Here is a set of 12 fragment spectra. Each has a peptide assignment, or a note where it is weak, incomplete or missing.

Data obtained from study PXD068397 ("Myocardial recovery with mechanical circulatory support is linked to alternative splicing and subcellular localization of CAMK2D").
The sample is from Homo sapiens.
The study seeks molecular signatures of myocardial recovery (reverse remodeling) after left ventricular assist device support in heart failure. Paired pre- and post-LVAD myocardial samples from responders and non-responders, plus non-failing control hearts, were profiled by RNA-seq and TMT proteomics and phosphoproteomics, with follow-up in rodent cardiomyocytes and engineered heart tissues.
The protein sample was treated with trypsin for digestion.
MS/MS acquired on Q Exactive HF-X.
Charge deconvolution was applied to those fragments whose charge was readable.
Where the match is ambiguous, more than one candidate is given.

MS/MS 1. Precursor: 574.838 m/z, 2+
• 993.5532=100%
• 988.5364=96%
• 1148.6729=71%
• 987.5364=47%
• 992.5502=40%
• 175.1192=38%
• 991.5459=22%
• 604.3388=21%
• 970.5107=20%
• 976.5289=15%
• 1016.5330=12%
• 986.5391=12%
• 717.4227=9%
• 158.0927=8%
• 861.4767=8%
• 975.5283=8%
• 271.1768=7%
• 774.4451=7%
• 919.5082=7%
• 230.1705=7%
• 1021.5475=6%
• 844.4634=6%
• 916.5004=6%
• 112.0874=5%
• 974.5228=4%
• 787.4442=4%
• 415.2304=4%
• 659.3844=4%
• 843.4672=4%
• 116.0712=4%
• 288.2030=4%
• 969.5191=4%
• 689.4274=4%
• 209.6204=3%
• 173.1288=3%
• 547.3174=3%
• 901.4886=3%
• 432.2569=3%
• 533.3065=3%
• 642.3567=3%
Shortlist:
1. (tmtpro)-GGAGGLGSLR	99%
Modified residues: a TMTpro tag on the N-terminus
Elemental formula: C42[13C]7H86N14[15N]2O15
Source protein: Desmin (DES, P17661)
Residues: 61-70
Organism: Homo sapiens
Order not fixed by the main ion series: G2-A3
Assigned peaks:
• 993.5532=100% "?"
• 988.5364=96% "?"
• 1148.6729=71% "precursor"
• 987.5364=47% "?"
• 992.5502=40% "?"
• 175.1192=38% "y1"
• 991.5459=22% "?"
• 604.3388=21% "b5"
• 970.5107=20% "?"
• 976.5289=15% "?"
• 1016.5330=12% "?"
• 986.5391=12% "?"
• 717.4227=9% "b6"
• 158.0927=8% "y1-NH3"
• 861.4767=8% "b8"
• 975.5283=8% "?"
• 271.1768=7% "y2-NH3"
• 774.4451=7% "b7"
• 919.5082=7% "?"
• 230.1705=7% "?"
• 1021.5475=6% "?"
• 844.4634=6% "?"
• 916.5004=6% "?"
• 112.0874=5% "R-NH3 immonium"
• 974.5228=4% "?"
• 787.4442=4% "y9"
• 415.2304=4% "y4-NH3"
• 659.3844=4% "y7"
• 843.4672=4% "b8-H2O"
• 116.0712=4% "?"
• 288.2030=4% "y2"
• 969.5191=4% "?"
• 689.4274=4% "a6"
• 209.6204=3% "?"
• 173.1288=3% "?"
• 547.3174=3% "b4"
• 901.4886=3% "?"
• 432.2569=3% "y4"
• 533.3065=3% "?"
• 642.3567=3% "y7-NH3"

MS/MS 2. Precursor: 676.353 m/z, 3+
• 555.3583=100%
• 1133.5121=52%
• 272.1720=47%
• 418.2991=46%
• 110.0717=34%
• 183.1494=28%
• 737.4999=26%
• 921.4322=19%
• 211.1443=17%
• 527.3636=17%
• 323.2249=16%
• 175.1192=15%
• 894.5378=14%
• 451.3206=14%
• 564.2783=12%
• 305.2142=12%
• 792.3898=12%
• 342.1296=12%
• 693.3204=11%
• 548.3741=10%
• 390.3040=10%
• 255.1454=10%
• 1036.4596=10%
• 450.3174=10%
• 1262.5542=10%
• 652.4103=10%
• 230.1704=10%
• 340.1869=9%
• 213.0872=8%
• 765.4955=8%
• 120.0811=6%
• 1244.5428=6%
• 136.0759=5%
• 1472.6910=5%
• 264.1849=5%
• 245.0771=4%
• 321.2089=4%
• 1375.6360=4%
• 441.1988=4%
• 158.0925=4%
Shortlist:
1. (tmtpro)-LHPLEPDEVEYEPR	99%
Modified residues: a TMTpro tag on the N-terminus
Elemental formula: C85[13C]7H140N20[15N]2O29
Source protein: Leucyl-cystinyl aminopeptidase (LNPEP, Q9UIQ6)
Residues: 36-49
Organism: Homo sapiens
Order not fixed by the main ion series: Y11-E12
Assigned peaks:
• 555.3583=100% "b2"
• 1133.5121=52% "y9"
• 272.1720=47% "y2"
• 418.2991=46% "b1"
• 110.0717=34% "H immonium"
• 183.1494=28% "internal-PL-CO"
• 737.4999=26% "a4"
• 921.4322=19% "y7"
• 211.1443=17% "internal-PL"
• 527.3636=17% "a2"
• 323.2249=16% "?"
• 175.1192=15% "y1"
• 894.5378=14% "b5"
• 451.3206=14% "?"
• 564.2783=12% "y4"
• 305.2142=12% "cleaved tag"
• 792.3898=12% "y6"
• 342.1296=12% "internal-EPD"
• 693.3204=11% "y5"
• 548.3741=10% "?"
• 390.3040=10% "a1"
• 255.1454=10% "y2-NH3"
• 1036.4596=10% "y8"
• 450.3174=10% "?"
• 1262.5542=10% "y10"
• 652.4103=10% "b3"
• 230.1704=10% "?"
• 340.1869=9% "internal-PLE"
• 213.0872=8% "internal-PD"
• 765.4955=8% "b4"
• 120.0811=6% "?"
• 1244.5428=6% "y10-H2O"
• 136.0759=5% "Y immonium"
• 1472.6910=5% "y12"
• 264.1849=5% "?"
• 245.0771=4% "internal-DE"
• 321.2089=4% "?"
• 1375.6360=4% "y11"
• 441.1988=4% "internal-PDEV"
• 158.0925=4% "y1-NH3"

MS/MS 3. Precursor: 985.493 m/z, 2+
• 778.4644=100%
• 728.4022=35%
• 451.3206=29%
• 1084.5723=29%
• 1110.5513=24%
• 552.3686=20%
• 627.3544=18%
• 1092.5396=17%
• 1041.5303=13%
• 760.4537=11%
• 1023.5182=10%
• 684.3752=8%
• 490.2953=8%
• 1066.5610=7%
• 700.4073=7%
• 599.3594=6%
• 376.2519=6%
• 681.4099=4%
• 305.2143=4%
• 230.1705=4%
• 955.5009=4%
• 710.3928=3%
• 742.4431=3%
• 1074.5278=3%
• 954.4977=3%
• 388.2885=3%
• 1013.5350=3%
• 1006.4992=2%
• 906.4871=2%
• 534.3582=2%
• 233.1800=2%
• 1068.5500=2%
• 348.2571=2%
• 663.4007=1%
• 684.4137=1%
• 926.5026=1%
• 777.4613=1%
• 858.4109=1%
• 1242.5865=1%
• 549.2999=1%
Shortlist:
1. [+304.2071]-ANHTPESC[+47.9847]PETK[+304.2071]	40%
Assigned peaks:
• 778.4644=100% "y4"
• 728.4022=35% "b4"
• 451.3206=29% "y1"
• 1084.5723=29% "?"
• 1110.5513=24% "?"
• 552.3686=20% "y2"
• 627.3544=18% "b3"
• 1092.5396=17% "?"
• 1041.5303=13% "b7"
• 760.4537=11% "y4-H2O"
• 1023.5182=10% "b7-H2O"
• 684.3752=8% "?"
• 490.2953=8% "b2"
• 1066.5610=7% "?"
• 700.4073=7% "a4"
• 599.3594=6% "a3"
• 376.2519=6% "b1"
• 681.4099=4% "y3"
• 305.2143=4% "cleaved tag"
• 230.1705=4% "?"
• 955.5009=4% "?"
• 710.3928=3% "b4-H2O"
• 742.4431=3% "?"
• 1074.5278=3% "?"
• 954.4977=3% "b6"
• 388.2885=3% "?"
• 1013.5350=3% "a7"
• 1006.4992=2% "?"
• 906.4871=2% "?"
• 534.3582=2% "y2-H2O"
• 233.1800=2% "?"
• 1068.5500=2% "?"
• 348.2571=2% "a1"
• 663.4007=1% "y3-H2O"
• 684.4137=1% "?"
• 926.5026=1% "a6"
• 777.4613=1% "?"
• 858.4109=1% "?"
• 1242.5865=1% "y8"
• 549.2999=1% "?"

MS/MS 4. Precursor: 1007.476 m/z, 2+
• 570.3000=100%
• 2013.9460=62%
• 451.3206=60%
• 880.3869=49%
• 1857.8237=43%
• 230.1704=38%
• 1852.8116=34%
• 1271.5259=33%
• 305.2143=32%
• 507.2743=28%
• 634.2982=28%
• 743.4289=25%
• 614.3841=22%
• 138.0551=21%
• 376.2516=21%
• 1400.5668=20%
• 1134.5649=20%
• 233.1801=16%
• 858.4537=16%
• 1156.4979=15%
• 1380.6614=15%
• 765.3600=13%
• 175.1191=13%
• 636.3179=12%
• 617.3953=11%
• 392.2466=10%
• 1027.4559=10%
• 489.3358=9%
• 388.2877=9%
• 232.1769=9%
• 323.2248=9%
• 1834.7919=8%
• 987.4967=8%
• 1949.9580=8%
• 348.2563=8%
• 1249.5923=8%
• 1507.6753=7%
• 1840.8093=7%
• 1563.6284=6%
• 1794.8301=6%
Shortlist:
1. (tmtpro)-SDEEDFQ(deam)DEYK(tmtpro)	99%
Modified residues: a TMTpro tag on the N-terminus, deamidation on Q7 and a TMTpro tag on K11
Elemental formula: C75[13C]14H130N14[15N]4O34
Source protein: Sarcoplasmic reticulum histidine-rich calcium-binding protein (HRC, P23327)
Residues: 401-411
Organism: Homo sapiens
Order not fixed by the main ion series: none
Assigned peaks:
• 570.3000=100% "?"
• 2013.9460=62% "precursor"
• 451.3206=60% "y1"
• 880.3869=49% "b5"
• 1857.8237=43% "?"
• 230.1704=38% "?"
• 1852.8116=34% "?"
• 1271.5259=33% "b8"
• 305.2143=32% "cleaved tag"
• 507.2743=28% "b2"
• 634.2982=28% "?"
• 743.4289=25% "y3"
• 614.3841=22% "y2"
• 138.0551=21% "?"
• 376.2516=21% "?"
• 1400.5668=20% "b9"
• 1134.5649=20% "y6"
• 233.1801=16% "?"
• 858.4537=16% "y4"
• 1156.4979=15% "b7"
• 1380.6614=15% "?"
• 765.3600=13% "b4"
• 175.1191=13% "?"
• 636.3179=12% "b3"
• 617.3953=11% "?"
• 392.2466=10% "b1"
• 1027.4559=10% "b6"
• 489.3358=9% "?"
• 388.2877=9% "?"
• 232.1769=9% "?"
• 323.2248=9% "?"
• 1834.7919=8% "?"
• 987.4967=8% "y5"
• 1949.9580=8% "?"
• 348.2563=8% "?"
• 1249.5923=8% "y7"
• 1507.6753=7% "y9"
• 1840.8093=7% "?"
• 1563.6284=6% "b10"
• 1794.8301=6% "?"

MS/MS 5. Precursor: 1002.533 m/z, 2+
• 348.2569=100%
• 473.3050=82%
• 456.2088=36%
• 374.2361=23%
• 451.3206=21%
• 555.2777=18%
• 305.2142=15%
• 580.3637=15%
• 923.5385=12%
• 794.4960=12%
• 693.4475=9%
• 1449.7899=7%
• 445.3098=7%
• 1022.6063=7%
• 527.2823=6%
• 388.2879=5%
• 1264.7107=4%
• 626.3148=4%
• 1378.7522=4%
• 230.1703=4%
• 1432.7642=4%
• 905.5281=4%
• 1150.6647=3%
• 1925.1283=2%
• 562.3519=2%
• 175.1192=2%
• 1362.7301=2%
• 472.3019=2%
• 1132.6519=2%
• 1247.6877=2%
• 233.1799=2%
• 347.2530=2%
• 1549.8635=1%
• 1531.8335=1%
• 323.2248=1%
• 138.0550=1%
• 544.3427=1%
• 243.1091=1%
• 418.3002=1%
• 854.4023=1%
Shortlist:
1. [+304.2071]-C[+47.9847]VANNQVETLEK[+304.2071]	40%
Assigned peaks:
• 348.2569=100% "?"
• 473.3050=82% "?"
• 456.2088=36% "b1"
• 374.2361=23% "?"
• 451.3206=21% "y1"
• 555.2777=18% "b2"
• 305.2142=15% "cleaved tag"
• 580.3637=15% "y2"
• 923.5385=12% "y5"
• 794.4960=12% "y4"
• 693.4475=9% "y3"
• 1449.7899=7% "y10"
• 445.3098=7% "?"
• 1022.6063=7% "y6"
• 527.2823=6% "a2"
• 388.2879=5% "?"
• 1264.7107=4% "y8"
• 626.3148=4% "b3"
• 1378.7522=4% "y9"
• 230.1703=4% "?"
• 1432.7642=4% "y10-NH3"
• 905.5281=4% "y5-H2O"
• 1150.6647=3% "y7"
• 1925.1283=2% "?"
• 562.3519=2% "y2-H2O"
• 175.1192=2% "?"
• 1362.7301=2% "?"
• 472.3019=2% "?"
• 1132.6519=2% "y7-H2O"
• 1247.6877=2% "y8-NH3"
• 233.1799=2% "?"
• 347.2530=2% "?"
• 1549.8635=1% "?"
• 1531.8335=1% "y11-NH3"
• 323.2248=1% "?"
• 138.0550=1% "?"
• 544.3427=1% "?"
• 243.1091=1% "internal-NQ"
• 418.3002=1% "?"
• 854.4023=1% "b5"

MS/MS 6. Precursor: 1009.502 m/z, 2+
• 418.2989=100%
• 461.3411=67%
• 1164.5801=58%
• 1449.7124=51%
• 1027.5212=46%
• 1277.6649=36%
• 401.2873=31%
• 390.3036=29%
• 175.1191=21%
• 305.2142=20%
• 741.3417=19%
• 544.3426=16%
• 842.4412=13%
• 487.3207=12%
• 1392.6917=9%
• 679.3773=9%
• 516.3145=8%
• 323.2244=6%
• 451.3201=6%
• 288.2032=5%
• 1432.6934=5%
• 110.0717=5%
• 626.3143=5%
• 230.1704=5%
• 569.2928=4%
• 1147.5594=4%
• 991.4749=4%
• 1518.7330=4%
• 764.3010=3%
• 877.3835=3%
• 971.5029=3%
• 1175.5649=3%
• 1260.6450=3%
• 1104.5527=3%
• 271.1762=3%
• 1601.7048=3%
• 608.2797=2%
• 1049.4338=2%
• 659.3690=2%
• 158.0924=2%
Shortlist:
1. [+304.2071]-IC[+47.9847]GDIHGQYYDLLR	40%
Assigned peaks:
• 418.2989=100% "b1"
• 461.3411=67% "?"
• 1164.5801=58% "y9"
• 1449.7124=51% "y12"
• 1027.5212=46% "y8"
• 1277.6649=36% "y10"
• 401.2873=31% "y3"
• 390.3036=29% "a1"
• 175.1191=21% "y1"
• 305.2142=20% "cleaved tag"
• 741.3417=19% "b4"
• 544.3426=16% "?"
• 842.4412=13% "y6"
• 487.3207=12% "?"
• 1392.6917=9% "y11"
• 679.3773=9% "y5"
• 516.3145=8% "y4"
• 323.2244=6% "?"
• 451.3201=6% "?"
• 288.2032=5% "y2"
• 1432.6934=5% "y12-NH3"
• 110.0717=5% "H immonium"
• 626.3143=5% "b3"
• 230.1704=5% "?"
• 569.2928=4% "b2"
• 1147.5594=4% "y9-NH3"
• 991.4749=4% "?"
• 1518.7330=4% "?"
• 764.3010=3% "?"
• 877.3835=3% "?"
• 971.5029=3% "?"
• 1175.5649=3% "?"
• 1260.6450=3% "y10-NH3"
• 1104.5527=3% "?"
• 271.1762=3% "y2-NH3"
• 1601.7048=3% "?"
• 608.2797=2% "?"
• 1049.4338=2% "?"
• 659.3690=2% "?"
• 158.0924=2% "y1-NH3"

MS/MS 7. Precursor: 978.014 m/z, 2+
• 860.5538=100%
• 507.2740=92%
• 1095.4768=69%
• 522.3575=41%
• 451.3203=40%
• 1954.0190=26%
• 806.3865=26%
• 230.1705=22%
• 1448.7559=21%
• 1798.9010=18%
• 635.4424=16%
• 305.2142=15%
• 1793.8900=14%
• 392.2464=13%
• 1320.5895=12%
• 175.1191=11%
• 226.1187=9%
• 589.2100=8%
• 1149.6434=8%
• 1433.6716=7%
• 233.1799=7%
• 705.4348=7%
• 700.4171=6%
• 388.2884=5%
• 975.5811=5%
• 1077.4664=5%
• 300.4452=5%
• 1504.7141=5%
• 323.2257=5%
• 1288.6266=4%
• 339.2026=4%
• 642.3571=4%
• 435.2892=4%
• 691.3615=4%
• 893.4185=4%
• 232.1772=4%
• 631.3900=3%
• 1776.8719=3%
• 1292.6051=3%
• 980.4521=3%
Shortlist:
1. (tmtpro)-SDPSDSSDPQIAK(tmtpro)	99%
Modified residues: a TMTpro tag on the N-terminus and a TMTpro tag on K13
Elemental formula: C70[13C]14H137N17[15N]4O31
Source protein: Titin (TTN, Q8WZ42)
Residues: 27093-27105
Organism: Homo sapiens
Order not fixed by the main ion series: P3-S4, P9-Q10
Assigned peaks:
• 860.5538=100% "y5"
• 507.2740=92% "b2"
• 1095.4768=69% "b8"
• 522.3575=41% "y2"
• 451.3203=40% "y1"
• 1954.0190=26% "?"
• 806.3865=26% "b5"
• 230.1705=22% "?"
• 1448.7559=21% "y11"
• 1798.9010=18% "?"
• 635.4424=16% "y3"
• 305.2142=15% "cleaved tag"
• 1793.8900=14% "?"
• 392.2464=13% "b1"
• 1320.5895=12% "b10"
• 175.1191=11% "?"
• 226.1187=9% "internal-PQ"
• 589.2100=8% "internal-PSDSSD"
• 1149.6434=8% "y8"
• 1433.6716=7% "b11"
• 233.1799=7% "?"
• 705.4348=7% "?"
• 700.4171=6% "?"
• 388.2884=5% "?"
• 975.5811=5% "y6"
• 1077.4664=5% "b8-H2O"
• 300.4452=5% "?"
• 1504.7141=5% "b12"
• 323.2257=5% "?"
• 1288.6266=4% "?"
• 339.2026=4% "internal-PQI"
• 642.3571=4% "?"
• 435.2892=4% "?"
• 691.3615=4% "b4"
• 893.4185=4% "b6"
• 232.1772=4% "?"
• 631.3900=3% "?"
• 1776.8719=3% "?"
• 1292.6051=3% "?"
• 980.4521=3% "b7"

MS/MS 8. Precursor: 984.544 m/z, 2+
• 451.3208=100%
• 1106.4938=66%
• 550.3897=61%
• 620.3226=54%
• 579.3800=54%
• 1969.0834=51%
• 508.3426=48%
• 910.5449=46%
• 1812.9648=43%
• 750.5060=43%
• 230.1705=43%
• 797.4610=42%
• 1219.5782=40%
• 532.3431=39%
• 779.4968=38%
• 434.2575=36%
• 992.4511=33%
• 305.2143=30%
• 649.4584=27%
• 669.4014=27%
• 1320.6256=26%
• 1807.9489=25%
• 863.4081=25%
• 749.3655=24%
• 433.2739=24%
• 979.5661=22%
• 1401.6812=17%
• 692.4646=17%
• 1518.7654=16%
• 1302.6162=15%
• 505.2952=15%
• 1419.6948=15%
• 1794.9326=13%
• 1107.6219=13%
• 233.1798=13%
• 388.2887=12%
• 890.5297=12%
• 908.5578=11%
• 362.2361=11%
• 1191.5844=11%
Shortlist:
1. [+304.2071]-GAVHQLC[+47.9847]QSLAGK[+304.2071]	40%
Assigned peaks:
• 451.3208=100% "y1"
• 1106.4938=66% "?"
• 550.3897=61% "?"
• 620.3226=54% "?"
• 579.3800=54% "y3"
• 1969.0834=51% "?"
• 508.3426=48% "y2"
• 910.5449=46% "b6"
• 1812.9648=43% "?"
• 750.5060=43% "?"
• 230.1705=43% "?"
• 797.4610=42% "b5"
• 1219.5782=40% "?"
• 532.3431=39% "b3"
• 779.4968=38% "y5"
• 434.2575=36% "?"
• 992.4511=33% "?"
• 305.2143=30% "cleaved tag"
• 649.4584=27% "?"
• 669.4014=27% "b4"
• 1320.6256=26% "?"
• 1807.9489=25% "?"
• 863.4081=25% "?"
• 749.3655=24% "?"
• 433.2739=24% "b2"
• 979.5661=22% "?"
• 1401.6812=17% "?"
• 692.4646=17% "y4"
• 1518.7654=16% "?"
• 1302.6162=15% "?"
• 505.2952=15% "?"
• 1419.6948=15% "?"
• 1794.9326=13% "?"
• 1107.6219=13% "?"
• 233.1798=13% "?"
• 388.2887=12% "?"
• 890.5297=12% "y6-NH3"
• 908.5578=11% "?"
• 362.2361=11% "b1"
• 1191.5844=11% "?"

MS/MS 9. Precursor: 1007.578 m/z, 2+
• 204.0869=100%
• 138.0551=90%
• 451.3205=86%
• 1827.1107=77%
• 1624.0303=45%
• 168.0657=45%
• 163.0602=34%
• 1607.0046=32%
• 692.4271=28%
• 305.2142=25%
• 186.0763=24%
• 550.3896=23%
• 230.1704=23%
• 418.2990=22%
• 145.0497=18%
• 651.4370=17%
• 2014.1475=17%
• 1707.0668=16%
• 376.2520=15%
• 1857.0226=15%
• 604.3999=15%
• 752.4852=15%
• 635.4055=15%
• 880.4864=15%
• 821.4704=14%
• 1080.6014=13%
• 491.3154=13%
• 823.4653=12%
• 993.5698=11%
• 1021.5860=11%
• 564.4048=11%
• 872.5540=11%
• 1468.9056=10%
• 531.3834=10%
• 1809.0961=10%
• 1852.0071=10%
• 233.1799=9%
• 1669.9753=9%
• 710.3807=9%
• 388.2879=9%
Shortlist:
1. (tmtpro)-AGYGGLGLSIEGPSK(tmtpro)	99%
Modified residues: a TMTpro tag on the N-terminus and a TMTpro tag on K15
Elemental formula: C78[13C]14H150N18[15N]4O27
Source protein: Filamin-C (FLNC, Q14315)
Residues: 2069-2083
Organism: Homo sapiens
Order not fixed by the main ion series: G2-G5, P13-S14
Assigned peaks:
• 204.0869=100% "?"
• 138.0551=90% "?"
• 451.3205=86% "y1"
• 1827.1107=77% "?"
• 1624.0303=45% "?"
• 168.0657=45% "?"
• 163.0602=34% "?"
• 1607.0046=32% "?"
• 692.4271=28% "y4"
• 305.2142=25% "cleaved tag"
• 186.0763=24% "?"
• 550.3896=23% "?"
• 230.1704=23% "?"
• 418.2990=22% "?"
• 145.0497=18% "?"
• 651.4370=17% "?"
• 2014.1475=17% "precursor"
• 1707.0668=16% "?"
• 376.2520=15% "b1"
• 1857.0226=15% "?"
• 604.3999=15% "?"
• 752.4852=15% "?"
• 635.4055=15% "y3"
• 880.4864=15% "b7"
• 821.4704=14% "y5"
• 1080.6014=13% "b9"
• 491.3154=13% "?"
• 823.4653=12% "b6"
• 993.5698=11% "b8"
• 1021.5860=11% "y7"
• 564.4048=11% "?"
• 872.5540=11% "?"
• 1468.9056=10% "?"
• 531.3834=10% "?"
• 1809.0961=10% "?"
• 1852.0071=10% "?"
• 233.1799=9% "?"
• 1669.9753=9% "?"
• 710.3807=9% "b5"
• 388.2879=9% "?"

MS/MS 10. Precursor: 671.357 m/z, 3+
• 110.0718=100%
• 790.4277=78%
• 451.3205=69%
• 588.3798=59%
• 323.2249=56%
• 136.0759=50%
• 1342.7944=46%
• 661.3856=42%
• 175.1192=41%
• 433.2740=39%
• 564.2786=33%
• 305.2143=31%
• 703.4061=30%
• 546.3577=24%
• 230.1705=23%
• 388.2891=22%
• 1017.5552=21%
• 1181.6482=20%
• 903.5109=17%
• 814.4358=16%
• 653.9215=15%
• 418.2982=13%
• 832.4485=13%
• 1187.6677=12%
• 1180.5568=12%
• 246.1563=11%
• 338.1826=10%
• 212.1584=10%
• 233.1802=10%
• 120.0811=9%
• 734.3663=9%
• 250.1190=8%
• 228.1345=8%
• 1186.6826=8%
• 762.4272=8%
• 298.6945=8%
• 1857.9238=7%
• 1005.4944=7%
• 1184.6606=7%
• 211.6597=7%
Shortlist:
1. (tmtpro)-QLN(deam)EINYEDHK(tmtpro)	99%
Modified residues: a TMTpro tag on the N-terminus, deamidation on N3 and a TMTpro tag on K11
Elemental formula: C76[13C]14H140N18[15N]4O29
Source protein: Complement factor B (CFB, P00751)
Residues: 338-348
Organism: Homo sapiens
Order not fixed by the main ion series: none
Assigned peaks:
• 110.0718=100% "H immonium"
• 790.4277=78% "b4"
• 451.3205=69% "y1"
• 588.3798=59% "y2"
• 323.2249=56% "?"
• 136.0759=50% "Y immonium"
• 1342.7944=46% "?"
• 661.3856=42% "b3"
• 175.1192=41% "?"
• 433.2740=39% "b1"
• 564.2786=33% "?"
• 305.2143=31% "cleaved tag"
• 703.4061=30% "y3"
• 546.3577=24% "b2"
• 230.1705=23% "?"
• 388.2891=22% "?"
• 1017.5552=21% "b6"
• 1181.6482=20% "?"
• 903.5109=17% "b5"
• 814.4358=16% "y4-H2O"
• 653.9215=15% "?"
• 418.2982=13% "?"
• 832.4485=13% "y4"
• 1187.6677=12% "?"
• 1180.5568=12% "?"
• 246.1563=11% "?"
• 338.1826=10% "?"
• 212.1584=10% "?"
• 233.1802=10% "?"
• 120.0811=9% "?"
• 734.3663=9% "?"
• 250.1190=8% "?"
• 228.1345=8% "internal-IN"
• 1186.6826=8% "?"
• 762.4272=8% "a4"
• 298.6945=8% "?"
• 1857.9238=7% "?"
• 1005.4944=7% "?"
• 1184.6606=7% "?"
• 211.6597=7% "?"

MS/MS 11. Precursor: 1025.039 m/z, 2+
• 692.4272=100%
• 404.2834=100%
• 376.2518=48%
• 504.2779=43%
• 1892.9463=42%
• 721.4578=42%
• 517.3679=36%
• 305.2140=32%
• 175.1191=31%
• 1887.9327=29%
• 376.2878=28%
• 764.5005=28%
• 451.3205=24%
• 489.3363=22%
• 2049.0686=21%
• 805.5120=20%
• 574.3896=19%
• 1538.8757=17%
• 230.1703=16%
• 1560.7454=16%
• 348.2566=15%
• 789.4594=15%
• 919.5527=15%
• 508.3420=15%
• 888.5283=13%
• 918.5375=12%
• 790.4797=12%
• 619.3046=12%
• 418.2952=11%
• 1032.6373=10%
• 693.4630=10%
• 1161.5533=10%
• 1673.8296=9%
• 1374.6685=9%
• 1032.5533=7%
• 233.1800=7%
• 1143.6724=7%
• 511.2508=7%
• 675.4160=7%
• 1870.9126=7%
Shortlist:
1. (tmtpro)-AIWNVINWEN(deam)VTER	99%
Modified residues: a TMTpro tag on the N-terminus and deamidation on N10
Elemental formula: C87[13C]7H142N22[15N]2O27
Source protein: Superoxide dismutase [Mn], mitochondrial (SOD2, P04179)
Residues: 203-216
Organism: Homo sapiens
Order not fixed by the main ion series: I6-E9, V11-E13
Assigned peaks:
• 692.4272=100% "?"
• 404.2834=100% "?"
• 376.2518=48% "b1"
• 504.2779=43% "y4"
• 1892.9463=42% "?"
• 721.4578=42% "?"
• 517.3679=36% "?"
• 305.2140=32% "cleaved tag"
• 175.1191=31% "y1"
• 1887.9327=29% "?"
• 376.2878=28% "?"
• 764.5005=28% "?"
• 451.3205=24% "?"
• 489.3363=22% "b2"
• 2049.0686=21% "precursor"
• 805.5120=20% "?"
• 574.3896=19% "?"
• 1538.8757=17% "?"
• 230.1703=16% "?"
• 1560.7454=16% "y12"
• 348.2566=15% "a1"
• 789.4594=15% "b4"
• 919.5527=15% "?"
• 508.3420=15% "?"
• 888.5283=13% "b5"
• 918.5375=12% "?"
• 790.4797=12% "?"
• 619.3046=12% "y5"
• 418.2952=11% "?"
• 1032.6373=10% "?"
• 693.4630=10% "?"
• 1161.5533=10% "y9"
• 1673.8296=9% "y13"
• 1374.6685=9% "y11"
• 1032.5533=7% "?"
• 233.1800=7% "?"
• 1143.6724=7% "?"
• 511.2508=7% "?"
• 675.4160=7% "b3"
• 1870.9126=7% "?"

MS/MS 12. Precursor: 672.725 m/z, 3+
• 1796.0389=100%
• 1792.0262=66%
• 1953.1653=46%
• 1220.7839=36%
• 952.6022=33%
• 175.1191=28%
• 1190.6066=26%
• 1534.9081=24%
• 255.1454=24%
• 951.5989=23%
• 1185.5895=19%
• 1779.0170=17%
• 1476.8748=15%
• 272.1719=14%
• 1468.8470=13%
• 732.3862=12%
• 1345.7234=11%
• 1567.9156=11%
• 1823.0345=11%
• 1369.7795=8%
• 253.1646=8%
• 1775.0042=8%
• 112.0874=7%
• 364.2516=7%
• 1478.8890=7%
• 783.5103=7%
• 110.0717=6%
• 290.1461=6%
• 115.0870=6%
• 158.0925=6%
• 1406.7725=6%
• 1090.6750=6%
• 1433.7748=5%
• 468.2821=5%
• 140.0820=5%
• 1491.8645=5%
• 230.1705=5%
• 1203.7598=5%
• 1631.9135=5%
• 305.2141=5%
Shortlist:
1. (tmtpro)-SM(ox)AGELRPASLVVLPR	90%
Modified residues: a TMTpro tag on the N-terminus and oxidation on M2
Elemental formula: C82[13C]7H155N23[15N]2O25S
Source protein: D-glutamate cyclase, mitochondrial (DGLUCY, Q7Z3D6)
Residues: 31-46
Organism: Homo sapiens
Order not fixed by the main ion series: S1-E5, L6-R7, P8-A9, S10-L11
Assigned peaks:
• 1796.0389=100% "?"
• 1792.0262=66% "?"
• 1953.1653=46% "?"
• 1220.7839=36% "y11"
• 952.6022=33% "?"
• 175.1191=28% "y1"
• 1190.6066=26% "?"
• 1534.9081=24% "?"
• 255.1454=24% "y2-NH3"
• 951.5989=23% "y9"
• 1185.5895=19% "?"
• 1779.0170=17% "?"
• 1476.8748=15% "?"
• 272.1719=14% "y2"
• 1468.8470=13% "b12-CH4SO"
• 732.3862=12% "b5-CH4SO"
• 1345.7234=11% "?"
• 1567.9156=11% "b13-CH4SO"
• 1823.0345=11% "?"
• 1369.7795=8% "b11-CH4SO"
• 253.1646=8% "?"
• 1775.0042=8% "?"
• 112.0874=7% "R-NH3 immonium"
• 364.2516=7% "a1"
• 1478.8890=7% "?"
• 783.5103=7% "y7"
• 110.0717=6% "?"
• 290.1461=6% "?"
• 115.0870=6% "?"
• 158.0925=6% "y1-NH3"
• 1406.7725=6% "?"
• 1090.6750=6% "y10-NH3"
• 1433.7748=5% "b11"
• 468.2821=5% "internal-PASLV"
• 140.0820=5% "?"
• 1491.8645=5% "?"
• 230.1705=5% "?"
• 1203.7598=5% "y11-NH3"
• 1631.9135=5% "b13"
• 305.2141=5% "cleaved tag"